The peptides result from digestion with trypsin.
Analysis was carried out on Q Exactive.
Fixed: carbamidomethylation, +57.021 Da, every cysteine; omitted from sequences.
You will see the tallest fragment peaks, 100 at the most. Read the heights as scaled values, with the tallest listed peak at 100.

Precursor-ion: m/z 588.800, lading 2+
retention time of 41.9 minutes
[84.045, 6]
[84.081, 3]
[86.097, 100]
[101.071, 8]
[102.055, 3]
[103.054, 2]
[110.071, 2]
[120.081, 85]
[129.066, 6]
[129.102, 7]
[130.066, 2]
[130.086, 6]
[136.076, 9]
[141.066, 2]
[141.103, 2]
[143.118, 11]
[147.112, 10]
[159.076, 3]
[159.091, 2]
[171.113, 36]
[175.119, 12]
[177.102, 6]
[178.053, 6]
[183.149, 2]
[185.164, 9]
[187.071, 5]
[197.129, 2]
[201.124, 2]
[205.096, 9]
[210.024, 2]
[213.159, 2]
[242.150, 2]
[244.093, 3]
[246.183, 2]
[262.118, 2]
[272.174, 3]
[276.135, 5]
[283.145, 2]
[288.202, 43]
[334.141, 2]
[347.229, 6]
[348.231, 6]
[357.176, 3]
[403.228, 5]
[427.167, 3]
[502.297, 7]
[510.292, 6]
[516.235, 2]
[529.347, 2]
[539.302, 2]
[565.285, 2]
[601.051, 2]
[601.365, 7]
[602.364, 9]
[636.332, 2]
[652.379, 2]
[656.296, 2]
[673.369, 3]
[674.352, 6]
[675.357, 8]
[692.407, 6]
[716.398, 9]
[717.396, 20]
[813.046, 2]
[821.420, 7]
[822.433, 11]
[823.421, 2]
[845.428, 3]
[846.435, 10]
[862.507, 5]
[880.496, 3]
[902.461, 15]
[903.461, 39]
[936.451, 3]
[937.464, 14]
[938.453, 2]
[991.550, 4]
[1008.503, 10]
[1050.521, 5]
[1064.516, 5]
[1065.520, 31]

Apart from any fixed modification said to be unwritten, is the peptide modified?
Negative.

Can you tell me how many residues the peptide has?
Residues: 10.

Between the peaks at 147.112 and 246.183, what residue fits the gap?
Taking the difference yields 99.071, in agreement with valine (V), residue mass 99.068.

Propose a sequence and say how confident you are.
1) LGADFYYTVK	very strong

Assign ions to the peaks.
imm(L/I) (86.097), imm(F) (120.081), b2 (171.113), a2 (143.118), y1 (147.112), imm(Y) (136.076), y1-H2O (129.102), y4 (510.292), y3 (347.229), y1-NH3 (130.086), internal GAD (244.093), b4 (357.176), imm(K-NH3) (84.081), b3 (242.150), y2 (246.183), internal ADF (334.141)
Looks chimeric with: AGFGEDVVDIR, charge 2, m/z 589.30; its peaks: b2 (129.066), y1 (175.119), b3 (276.135), y2 (288.202), y3 (403.228), y4 (502.297), y5 (601.365), y6 (716.398), y8 (902.461)